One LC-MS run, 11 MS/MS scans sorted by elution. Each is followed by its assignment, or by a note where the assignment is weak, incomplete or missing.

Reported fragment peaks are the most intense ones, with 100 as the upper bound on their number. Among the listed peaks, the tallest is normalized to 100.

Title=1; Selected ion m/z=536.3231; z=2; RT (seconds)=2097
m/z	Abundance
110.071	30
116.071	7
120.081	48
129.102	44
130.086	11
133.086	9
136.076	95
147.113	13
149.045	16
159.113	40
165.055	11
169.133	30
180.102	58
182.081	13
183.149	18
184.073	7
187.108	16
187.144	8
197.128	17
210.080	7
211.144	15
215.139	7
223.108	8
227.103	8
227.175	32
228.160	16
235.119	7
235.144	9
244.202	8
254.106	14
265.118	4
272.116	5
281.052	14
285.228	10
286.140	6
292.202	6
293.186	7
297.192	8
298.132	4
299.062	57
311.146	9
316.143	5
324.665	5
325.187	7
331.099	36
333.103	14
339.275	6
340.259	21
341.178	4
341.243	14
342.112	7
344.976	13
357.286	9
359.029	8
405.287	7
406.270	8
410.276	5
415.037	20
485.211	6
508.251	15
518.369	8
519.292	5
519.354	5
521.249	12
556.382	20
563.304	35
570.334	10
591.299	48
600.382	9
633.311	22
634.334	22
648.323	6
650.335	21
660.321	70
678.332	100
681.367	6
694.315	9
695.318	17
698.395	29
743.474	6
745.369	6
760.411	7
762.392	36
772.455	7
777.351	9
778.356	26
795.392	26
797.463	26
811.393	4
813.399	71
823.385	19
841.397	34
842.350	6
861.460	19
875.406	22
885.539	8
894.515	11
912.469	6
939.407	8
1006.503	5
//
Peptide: unknown

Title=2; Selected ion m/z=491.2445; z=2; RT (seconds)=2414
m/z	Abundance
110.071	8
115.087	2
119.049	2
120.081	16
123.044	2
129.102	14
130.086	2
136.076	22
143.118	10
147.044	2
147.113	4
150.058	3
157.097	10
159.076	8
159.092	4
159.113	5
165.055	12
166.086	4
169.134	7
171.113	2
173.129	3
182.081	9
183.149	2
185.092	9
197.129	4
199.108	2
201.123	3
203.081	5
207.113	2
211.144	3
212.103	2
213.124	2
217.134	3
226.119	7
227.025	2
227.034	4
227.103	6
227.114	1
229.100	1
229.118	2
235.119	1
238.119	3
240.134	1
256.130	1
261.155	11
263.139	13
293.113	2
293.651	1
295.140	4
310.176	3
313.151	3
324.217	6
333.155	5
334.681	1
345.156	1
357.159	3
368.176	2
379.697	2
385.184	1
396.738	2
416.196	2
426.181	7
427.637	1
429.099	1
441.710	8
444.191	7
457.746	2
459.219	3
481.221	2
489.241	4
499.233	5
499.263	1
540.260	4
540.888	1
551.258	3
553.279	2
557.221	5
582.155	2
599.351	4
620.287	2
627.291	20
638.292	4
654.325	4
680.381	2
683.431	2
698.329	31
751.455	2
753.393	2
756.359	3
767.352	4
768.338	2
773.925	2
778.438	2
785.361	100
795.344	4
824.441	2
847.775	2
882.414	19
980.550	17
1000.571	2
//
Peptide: VPSASSRMF
Chance of being right: 0.98
Precursor error: -0.5 ppm; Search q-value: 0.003
Peak identities: 785.361 -> y7; 698.329 -> y6; 627.291 -> y5; 882.414 -> y8; 120.081 -> immonium F; 441.710 -> y8²⁺; 169.134 -> a2; 166.086 -> y1; 767.352 -> y7-H2O; 540.260 -> y4; 197.129 -> b2; 238.119 -> internal PSA-H2O; 768.338 -> y7-NH3; 256.130 -> internal PSA

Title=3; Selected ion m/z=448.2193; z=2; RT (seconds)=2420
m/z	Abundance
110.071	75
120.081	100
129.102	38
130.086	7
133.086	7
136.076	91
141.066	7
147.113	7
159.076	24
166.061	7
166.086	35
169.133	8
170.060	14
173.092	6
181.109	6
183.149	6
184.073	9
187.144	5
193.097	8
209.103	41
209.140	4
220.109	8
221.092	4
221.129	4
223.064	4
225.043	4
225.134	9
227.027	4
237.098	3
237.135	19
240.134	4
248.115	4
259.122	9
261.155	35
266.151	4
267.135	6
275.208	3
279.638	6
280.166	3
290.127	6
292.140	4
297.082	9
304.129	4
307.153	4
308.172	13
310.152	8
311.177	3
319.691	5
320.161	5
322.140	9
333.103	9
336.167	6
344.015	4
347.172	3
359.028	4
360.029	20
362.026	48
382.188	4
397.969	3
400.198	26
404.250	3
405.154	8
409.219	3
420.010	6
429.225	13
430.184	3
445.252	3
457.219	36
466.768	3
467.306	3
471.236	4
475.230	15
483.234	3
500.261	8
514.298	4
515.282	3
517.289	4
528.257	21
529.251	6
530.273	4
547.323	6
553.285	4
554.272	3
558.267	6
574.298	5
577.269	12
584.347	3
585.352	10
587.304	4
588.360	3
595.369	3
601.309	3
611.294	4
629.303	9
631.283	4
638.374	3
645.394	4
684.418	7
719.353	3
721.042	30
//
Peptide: TGYVHATF
Chance of being right: 0.85
Close rivals: another sequence or form (0.15)
Precursor error: +0.5 ppm; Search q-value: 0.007
Peak identities: 120.081 -> immonium F; 136.076 -> immonium Y; 110.071 -> immonium H; 457.219 -> y4-H2O; 166.086 -> y1; 400.198 -> internal YVH; 159.076 -> b2; 475.230 -> y4; 308.172 -> internal VHA; 629.303 -> b6; 322.140 -> b3; 310.152 -> internal HAT; 141.066 -> b2-H2O; 558.267 -> b5; 267.135 -> y2; 279.638 -> b5²⁺; 574.298 -> y5; 320.161 -> y3-H2O; 530.273 -> a5; 611.294 -> b6-H2O; 292.140 -> internal HAT-H2O; 304.129 -> b3-H2O; 471.236 -> internal YVHA; 601.309 -> a6; 409.219 -> internal VHAT; 719.353 -> y6-H2O

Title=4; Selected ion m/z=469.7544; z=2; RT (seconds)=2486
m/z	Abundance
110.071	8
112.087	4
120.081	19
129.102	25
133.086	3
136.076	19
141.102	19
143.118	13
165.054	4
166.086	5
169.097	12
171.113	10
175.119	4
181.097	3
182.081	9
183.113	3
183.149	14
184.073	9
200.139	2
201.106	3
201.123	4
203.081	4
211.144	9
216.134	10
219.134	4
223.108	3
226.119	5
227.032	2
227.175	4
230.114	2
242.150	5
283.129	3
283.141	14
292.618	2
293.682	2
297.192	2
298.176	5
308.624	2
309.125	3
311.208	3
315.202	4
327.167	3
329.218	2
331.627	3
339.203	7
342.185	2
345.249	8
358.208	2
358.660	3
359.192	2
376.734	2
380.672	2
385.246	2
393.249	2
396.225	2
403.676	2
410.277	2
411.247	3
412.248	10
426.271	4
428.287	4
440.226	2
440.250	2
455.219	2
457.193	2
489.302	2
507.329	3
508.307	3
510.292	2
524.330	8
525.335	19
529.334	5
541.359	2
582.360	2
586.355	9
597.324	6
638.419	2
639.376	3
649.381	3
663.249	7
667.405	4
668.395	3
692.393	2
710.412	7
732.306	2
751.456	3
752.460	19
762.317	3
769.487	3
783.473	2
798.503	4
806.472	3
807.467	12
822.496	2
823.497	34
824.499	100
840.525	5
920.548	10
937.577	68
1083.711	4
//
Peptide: MPLSKVTY
Chance of being right: 0.90
Precursor error: -0.0 ppm; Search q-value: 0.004
Peak identities: 136.076 -> immonium Y; 807.467 -> y7; 182.081 -> y1; 710.412 -> y6; 597.324 -> y5; 201.106 -> a2; 283.129 -> y2; 342.185 -> b3; 692.393 -> y6-H2O; 510.292 -> y4

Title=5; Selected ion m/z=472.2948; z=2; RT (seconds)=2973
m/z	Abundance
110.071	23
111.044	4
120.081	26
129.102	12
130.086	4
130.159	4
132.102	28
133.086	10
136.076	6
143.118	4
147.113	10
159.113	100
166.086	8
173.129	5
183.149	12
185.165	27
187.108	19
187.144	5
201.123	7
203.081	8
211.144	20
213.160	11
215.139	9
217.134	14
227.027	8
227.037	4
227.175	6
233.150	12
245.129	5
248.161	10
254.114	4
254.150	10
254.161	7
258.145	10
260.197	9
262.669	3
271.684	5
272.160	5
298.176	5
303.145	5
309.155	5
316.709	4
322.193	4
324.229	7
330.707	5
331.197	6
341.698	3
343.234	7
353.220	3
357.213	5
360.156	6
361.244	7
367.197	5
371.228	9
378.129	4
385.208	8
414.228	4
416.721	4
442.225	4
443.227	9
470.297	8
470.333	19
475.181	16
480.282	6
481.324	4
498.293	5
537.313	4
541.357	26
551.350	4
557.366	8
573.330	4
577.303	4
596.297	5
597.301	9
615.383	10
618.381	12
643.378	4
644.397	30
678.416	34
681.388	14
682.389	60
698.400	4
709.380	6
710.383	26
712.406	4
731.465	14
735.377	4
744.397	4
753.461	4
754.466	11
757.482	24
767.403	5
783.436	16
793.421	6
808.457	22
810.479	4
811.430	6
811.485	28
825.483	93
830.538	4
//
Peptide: SVISSPLLK
Chance of being right: 0.98
Precursor error: +0.1 ppm; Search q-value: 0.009
Peak identities: 159.113 -> a2; 644.397 -> y6; 757.482 -> y7; 470.333 -> y4; 187.108 -> b2; 129.102 -> y1-H2O; 147.113 -> y1; 260.197 -> y2; 557.366 -> y5; 130.086 -> y1-NH3

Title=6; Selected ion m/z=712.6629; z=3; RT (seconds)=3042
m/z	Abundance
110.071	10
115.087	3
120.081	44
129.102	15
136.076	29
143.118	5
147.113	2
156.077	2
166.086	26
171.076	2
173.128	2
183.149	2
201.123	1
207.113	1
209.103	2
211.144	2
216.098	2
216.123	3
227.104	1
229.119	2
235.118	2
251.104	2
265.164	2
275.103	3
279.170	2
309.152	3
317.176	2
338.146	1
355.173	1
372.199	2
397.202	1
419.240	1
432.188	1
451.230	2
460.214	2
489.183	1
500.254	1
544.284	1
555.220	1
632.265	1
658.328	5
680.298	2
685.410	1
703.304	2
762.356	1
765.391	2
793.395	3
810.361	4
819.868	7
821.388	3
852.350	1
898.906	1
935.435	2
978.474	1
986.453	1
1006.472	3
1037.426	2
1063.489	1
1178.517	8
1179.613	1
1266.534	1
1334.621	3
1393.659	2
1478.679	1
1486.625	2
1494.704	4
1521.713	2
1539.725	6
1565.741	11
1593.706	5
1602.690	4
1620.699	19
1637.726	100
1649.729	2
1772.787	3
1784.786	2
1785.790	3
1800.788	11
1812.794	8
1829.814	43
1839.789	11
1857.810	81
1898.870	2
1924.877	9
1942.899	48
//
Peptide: NTRATNYNAGDRSTDYGIF
Chance of being right: 0.99
Precursor error: +0.0 ppm; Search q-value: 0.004
Peak identities: 1637.726 -> b15; 1857.810 -> b17; 120.081 -> immonium F; 1829.814 -> a17; 136.076 -> immonium Y; 166.086 -> y1; 1620.699 -> b15-NH3; 1800.788 -> b16; 1839.789 -> b17-H2O; 1178.517 -> b11; 658.328 -> b6; 810.361 -> b15-H2O²⁺; 1334.621 -> b12; 821.388 -> b7; 1772.787 -> a16; 1006.472 -> b9; 793.395 -> a7; 935.435 -> b8; 372.199 -> b3; 216.098 -> b2; 279.170 -> y2; 460.214 -> internal DRST; 544.284 -> b5; 978.474 -> a9; 1063.489 -> b10; 355.173 -> b3-NH3

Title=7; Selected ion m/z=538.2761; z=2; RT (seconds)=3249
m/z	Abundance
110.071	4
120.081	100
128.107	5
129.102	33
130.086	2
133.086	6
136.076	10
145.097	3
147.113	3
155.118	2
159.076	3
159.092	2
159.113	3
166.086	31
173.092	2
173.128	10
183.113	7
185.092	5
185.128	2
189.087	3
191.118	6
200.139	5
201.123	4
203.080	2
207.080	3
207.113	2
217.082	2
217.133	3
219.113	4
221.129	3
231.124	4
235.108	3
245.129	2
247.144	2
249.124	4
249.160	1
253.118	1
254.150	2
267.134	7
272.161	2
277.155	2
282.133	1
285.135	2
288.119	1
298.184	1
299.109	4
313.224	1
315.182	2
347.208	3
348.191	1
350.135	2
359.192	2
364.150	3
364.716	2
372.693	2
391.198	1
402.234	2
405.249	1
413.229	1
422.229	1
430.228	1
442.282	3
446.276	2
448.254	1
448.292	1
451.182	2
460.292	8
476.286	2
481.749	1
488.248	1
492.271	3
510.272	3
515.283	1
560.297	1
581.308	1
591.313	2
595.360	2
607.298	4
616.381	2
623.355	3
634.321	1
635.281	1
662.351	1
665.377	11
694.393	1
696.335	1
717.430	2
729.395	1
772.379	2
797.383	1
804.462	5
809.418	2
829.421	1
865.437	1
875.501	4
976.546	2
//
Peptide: FAKIYADTF
Chance of being right: 0.98
Precursor error: -0.9 ppm; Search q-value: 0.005
Peak identities: 120.081 -> immonium F; 166.086 -> y1; 136.076 -> immonium Y; 460.292 -> b4; 267.134 -> y2; 191.118 -> a2; 200.139 -> internal AK; 249.124 -> y2-H2O; 219.113 -> b2; 442.282 -> b4-H2O; 364.150 -> y3-H2O; 347.208 -> b3; 623.355 -> b5; 189.087 -> internal DT-CO; 235.108 -> internal YA; 809.418 -> b7; 217.082 -> internal DT; 350.135 -> internal YAD; 277.155 -> internal IY; 207.113 -> internal YA-CO; 476.286 -> internal AKIY; 451.182 -> internal YADT; 595.360 -> a5; 694.393 -> b6; 249.160 -> internal IY-CO; 405.249 -> internal KIY; 348.191 -> internal IYA; 288.119 -> internal ADT; 313.224 -> internal AKI

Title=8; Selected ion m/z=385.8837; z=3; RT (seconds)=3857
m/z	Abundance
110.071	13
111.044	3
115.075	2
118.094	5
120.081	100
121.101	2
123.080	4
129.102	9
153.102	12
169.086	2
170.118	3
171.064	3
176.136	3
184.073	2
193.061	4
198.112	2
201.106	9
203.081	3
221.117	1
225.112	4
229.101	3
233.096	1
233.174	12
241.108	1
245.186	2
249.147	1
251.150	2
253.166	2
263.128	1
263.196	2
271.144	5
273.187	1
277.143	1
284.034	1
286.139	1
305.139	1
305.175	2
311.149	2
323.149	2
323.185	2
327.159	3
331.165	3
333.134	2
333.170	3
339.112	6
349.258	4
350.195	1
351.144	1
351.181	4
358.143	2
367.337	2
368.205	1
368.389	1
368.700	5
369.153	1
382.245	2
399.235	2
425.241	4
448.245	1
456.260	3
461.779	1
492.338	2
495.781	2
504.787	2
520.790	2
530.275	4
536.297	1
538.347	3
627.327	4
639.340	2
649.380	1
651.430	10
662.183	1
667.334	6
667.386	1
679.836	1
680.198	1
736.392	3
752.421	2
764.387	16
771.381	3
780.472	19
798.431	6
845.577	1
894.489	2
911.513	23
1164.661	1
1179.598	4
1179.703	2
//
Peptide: FPMEIRHLL
Chance of being right: 0.99
Precursor error: +1.9 ppm; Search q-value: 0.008
Peak identities: 120.081 -> immonium F; 911.513 -> y7; 780.472 -> y6; 764.387 -> internal PMEIRH; 110.071 -> immonium H; 651.430 -> y5; 201.106 -> internal PM-CO; 530.275 -> internal MEIR; 627.327 -> internal PMEIR; 229.101 -> internal PM; 538.347 -> y4; 456.260 -> y7²⁺; 382.245 -> y3; 251.150 -> internal HL; 358.143 -> internal PME; 894.489 -> y7-NH3; 399.235 -> internal EIR; 504.787 -> y8²⁺; 245.186 -> y2; 495.781 -> y8-H2O²⁺; 536.297 -> internal EIRH

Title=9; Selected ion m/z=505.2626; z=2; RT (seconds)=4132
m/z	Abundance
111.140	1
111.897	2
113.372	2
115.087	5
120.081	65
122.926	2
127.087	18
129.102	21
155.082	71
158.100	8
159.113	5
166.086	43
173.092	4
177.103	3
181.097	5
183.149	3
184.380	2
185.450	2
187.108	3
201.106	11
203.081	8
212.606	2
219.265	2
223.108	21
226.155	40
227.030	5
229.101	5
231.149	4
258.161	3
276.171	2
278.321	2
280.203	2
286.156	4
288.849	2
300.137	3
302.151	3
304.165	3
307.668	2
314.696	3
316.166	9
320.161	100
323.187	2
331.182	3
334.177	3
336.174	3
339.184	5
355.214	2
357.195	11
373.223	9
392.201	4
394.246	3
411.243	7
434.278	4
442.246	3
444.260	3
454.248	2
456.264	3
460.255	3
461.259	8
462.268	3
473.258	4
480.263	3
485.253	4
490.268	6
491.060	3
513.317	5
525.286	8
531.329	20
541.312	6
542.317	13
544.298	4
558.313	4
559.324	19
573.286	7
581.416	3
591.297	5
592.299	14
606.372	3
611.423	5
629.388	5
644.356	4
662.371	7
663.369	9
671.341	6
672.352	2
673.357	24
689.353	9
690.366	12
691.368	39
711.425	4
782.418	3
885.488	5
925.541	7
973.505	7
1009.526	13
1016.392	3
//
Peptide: MPKFSVPGF
Chance of being right: 0.95
Precursor error: +0.4 ppm; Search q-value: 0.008
Peak identities: 320.161 -> y3; 120.081 -> immonium F; 166.086 -> y1; 223.108 -> y2; 559.324 -> internal PKFSV; 690.366 -> b6; 201.106 -> a2; 357.195 -> b3; 373.223 -> internal PKF; 316.166 -> internal FSV-H2O; 573.286 -> b5-H2O; 662.371 -> a6; 229.101 -> b2; 591.297 -> b5; 339.184 -> b3-H2O; 302.151 -> y3-H2O; 460.255 -> internal PKFS; 462.268 -> internal KFSV; 334.177 -> internal FSV; 672.352 -> b6-H2O

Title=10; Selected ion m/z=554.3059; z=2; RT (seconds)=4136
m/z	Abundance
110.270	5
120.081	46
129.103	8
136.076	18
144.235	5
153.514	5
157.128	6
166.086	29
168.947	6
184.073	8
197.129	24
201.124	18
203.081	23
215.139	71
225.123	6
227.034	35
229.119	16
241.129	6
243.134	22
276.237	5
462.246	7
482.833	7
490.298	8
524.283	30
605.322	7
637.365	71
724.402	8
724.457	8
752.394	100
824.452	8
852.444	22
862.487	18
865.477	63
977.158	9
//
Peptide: ELLDLTRTF
Chance of being right: 0.95
Precursor error: +0.1 ppm; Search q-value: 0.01
Peak identities: 752.394 -> y6; 637.365 -> y5; 215.139 -> a2; 865.477 -> y7; 120.081 -> immonium F; 524.283 -> y4; 166.086 -> y1; 243.134 -> b2; 201.124 -> internal LD-CO; 229.119 -> internal LD; 824.452 -> b7-NH3; 225.123 -> b2-H2O

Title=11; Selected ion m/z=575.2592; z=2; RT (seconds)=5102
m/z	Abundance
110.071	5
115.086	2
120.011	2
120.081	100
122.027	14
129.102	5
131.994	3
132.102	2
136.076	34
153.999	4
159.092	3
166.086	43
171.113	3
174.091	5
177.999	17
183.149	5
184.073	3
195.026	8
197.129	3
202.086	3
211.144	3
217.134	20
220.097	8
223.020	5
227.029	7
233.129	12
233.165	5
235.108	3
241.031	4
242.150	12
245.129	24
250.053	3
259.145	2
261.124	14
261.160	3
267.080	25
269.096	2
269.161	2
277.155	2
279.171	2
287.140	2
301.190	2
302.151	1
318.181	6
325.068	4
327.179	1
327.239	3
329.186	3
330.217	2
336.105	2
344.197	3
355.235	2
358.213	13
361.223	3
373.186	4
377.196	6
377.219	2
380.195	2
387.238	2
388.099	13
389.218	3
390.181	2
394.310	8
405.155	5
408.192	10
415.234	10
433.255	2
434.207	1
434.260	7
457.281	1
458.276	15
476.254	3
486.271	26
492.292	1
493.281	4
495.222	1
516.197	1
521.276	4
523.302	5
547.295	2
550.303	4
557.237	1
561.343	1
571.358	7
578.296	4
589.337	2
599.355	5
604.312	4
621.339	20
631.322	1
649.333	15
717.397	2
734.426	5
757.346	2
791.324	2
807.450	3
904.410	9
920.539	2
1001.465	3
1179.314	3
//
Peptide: no confident match

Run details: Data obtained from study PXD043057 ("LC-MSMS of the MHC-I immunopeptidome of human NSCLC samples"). This sample is of Homo sapiens origin. Take into account that no protease digestion was applied to these peptides. Run on orbitrap.